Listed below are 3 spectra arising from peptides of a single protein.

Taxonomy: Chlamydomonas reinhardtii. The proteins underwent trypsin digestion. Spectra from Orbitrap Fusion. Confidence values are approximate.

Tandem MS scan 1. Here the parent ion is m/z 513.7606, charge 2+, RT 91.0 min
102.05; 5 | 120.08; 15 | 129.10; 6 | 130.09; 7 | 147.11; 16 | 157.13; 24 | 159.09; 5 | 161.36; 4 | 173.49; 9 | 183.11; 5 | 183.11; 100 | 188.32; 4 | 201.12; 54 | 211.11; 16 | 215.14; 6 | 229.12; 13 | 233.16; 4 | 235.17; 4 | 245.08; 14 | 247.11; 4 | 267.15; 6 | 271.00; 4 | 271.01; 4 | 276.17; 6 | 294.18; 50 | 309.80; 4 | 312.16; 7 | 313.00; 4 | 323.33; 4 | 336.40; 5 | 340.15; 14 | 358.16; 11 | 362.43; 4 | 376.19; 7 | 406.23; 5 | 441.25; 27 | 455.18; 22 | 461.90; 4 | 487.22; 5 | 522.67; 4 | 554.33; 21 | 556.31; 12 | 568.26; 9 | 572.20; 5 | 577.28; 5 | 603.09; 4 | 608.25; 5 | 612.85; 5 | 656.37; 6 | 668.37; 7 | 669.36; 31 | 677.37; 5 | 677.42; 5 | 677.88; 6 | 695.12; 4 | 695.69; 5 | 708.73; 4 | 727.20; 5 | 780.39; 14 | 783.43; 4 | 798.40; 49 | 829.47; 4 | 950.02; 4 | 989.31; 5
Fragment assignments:
- y1, 147.11
- y2, 294.18
- y3, 441.25
- y4, 554.33
- y5, 669.36
- y6, 798.40
- b2, 229.12
- b3, 358.16
- y1-H2O, 129.10
- y1-NH3, 130.09
- y2-H2O, 276.17
- y6-H2O, 780.39
- b2-H2O, 211.11
- b3-H2O, 340.15
- b4-H2O, 455.18
- b5-H2O, 568.26
- a1, 102.05
- a2, 201.12
- int. ED, 245.08
- int. DLF, 376.19
- F immonium, 120.08
Candidate: EVEDLFFK [almost certain, 99%]

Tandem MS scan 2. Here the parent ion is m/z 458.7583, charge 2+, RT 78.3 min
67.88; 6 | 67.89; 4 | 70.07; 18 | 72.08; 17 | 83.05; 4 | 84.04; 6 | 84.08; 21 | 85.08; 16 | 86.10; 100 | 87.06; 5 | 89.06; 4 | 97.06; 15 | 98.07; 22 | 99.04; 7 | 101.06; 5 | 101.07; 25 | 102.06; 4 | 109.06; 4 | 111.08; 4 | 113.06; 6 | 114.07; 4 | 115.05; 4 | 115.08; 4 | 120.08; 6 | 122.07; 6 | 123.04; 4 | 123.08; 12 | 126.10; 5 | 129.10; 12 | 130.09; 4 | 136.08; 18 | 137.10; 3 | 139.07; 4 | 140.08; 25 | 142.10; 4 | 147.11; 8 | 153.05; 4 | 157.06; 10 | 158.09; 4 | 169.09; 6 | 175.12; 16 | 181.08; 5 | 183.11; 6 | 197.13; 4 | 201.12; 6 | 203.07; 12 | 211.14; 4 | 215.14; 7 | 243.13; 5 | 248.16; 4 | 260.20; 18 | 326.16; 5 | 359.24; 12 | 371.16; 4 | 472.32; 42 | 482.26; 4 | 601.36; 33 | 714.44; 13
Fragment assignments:
- y1, 175.12
- y3, 359.24
- y4, 472.32
- y5, 601.36
- y6, 714.44
- b2, 203.07
- y1-NH3, 158.09
- E-H2O immonium, 84.04
- L/I immonium, 86.10
- E immonium, 102.06
Candidate: SDLELALR [almost certain, 99%]

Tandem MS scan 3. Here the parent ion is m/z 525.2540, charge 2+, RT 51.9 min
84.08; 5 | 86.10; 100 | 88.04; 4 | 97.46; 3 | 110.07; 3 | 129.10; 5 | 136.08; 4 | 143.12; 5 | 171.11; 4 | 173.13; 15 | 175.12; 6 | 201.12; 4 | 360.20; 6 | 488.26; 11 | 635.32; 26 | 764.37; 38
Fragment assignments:
- y1, 175.12
- y3, 360.20
- y4, 488.26
- y5, 635.32
- y6, 764.37
- a1, 88.04
- int. GI-CO, 143.12
- int. GI, 171.11
- L/I immonium, 86.10
Candidate: DGIEFQGQR [almost certain, 99%]

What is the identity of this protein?
RRM domain-containing protein (CHLRE_01g026450v5, A8HQ72).

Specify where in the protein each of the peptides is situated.
EVEDLFFK (19-26), DGIEFQGQR (63-71), SDLELALR (217-224).

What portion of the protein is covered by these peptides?
They cover 7% of the protein, 25 of its 338 residues.